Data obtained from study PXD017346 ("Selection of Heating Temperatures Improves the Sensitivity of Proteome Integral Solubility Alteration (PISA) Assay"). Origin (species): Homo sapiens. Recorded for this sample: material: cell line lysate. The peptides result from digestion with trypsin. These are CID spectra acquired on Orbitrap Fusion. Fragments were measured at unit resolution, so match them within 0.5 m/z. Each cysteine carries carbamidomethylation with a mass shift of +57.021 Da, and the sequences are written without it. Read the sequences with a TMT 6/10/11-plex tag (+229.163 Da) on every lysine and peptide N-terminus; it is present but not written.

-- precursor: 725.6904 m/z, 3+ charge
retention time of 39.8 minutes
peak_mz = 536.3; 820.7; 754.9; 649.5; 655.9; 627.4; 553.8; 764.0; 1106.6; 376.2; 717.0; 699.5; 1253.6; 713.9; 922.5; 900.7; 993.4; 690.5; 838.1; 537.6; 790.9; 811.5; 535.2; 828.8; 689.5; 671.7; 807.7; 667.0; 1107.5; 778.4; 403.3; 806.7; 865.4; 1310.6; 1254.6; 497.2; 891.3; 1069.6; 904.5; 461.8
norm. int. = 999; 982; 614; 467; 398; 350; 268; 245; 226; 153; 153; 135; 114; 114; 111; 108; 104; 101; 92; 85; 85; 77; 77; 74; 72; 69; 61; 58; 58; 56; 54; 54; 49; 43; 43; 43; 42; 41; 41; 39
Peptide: DIDECMLFGSEICK (near certain)
Calculated monoisotopic mass: 2174.0463 Da | Matched intensity: 86%
Fragment matches:
536.3 y2
820.7 b12^2
754.9 b11-H2O^2
649.5 y3
655.9 b9^2
627.4 b8^2
553.8 b7^2
764.0 b11^2
1106.6 b7
376.2 y1
699.5 b10^2
1253.6 b8
922.5 y6
900.7 b13^2
993.4 b6
690.5 b10-H2O^2
811.5 b12-H2O^2
535.2 y7^2
1107.5 b7 iso1
778.4 y4
865.4 y5
1310.6 b9
1254.6 b8 iso1
497.2 b6^2
891.3 b13-H2O^2
1069.6 y7
904.5 y6-H2O
461.8 y6^2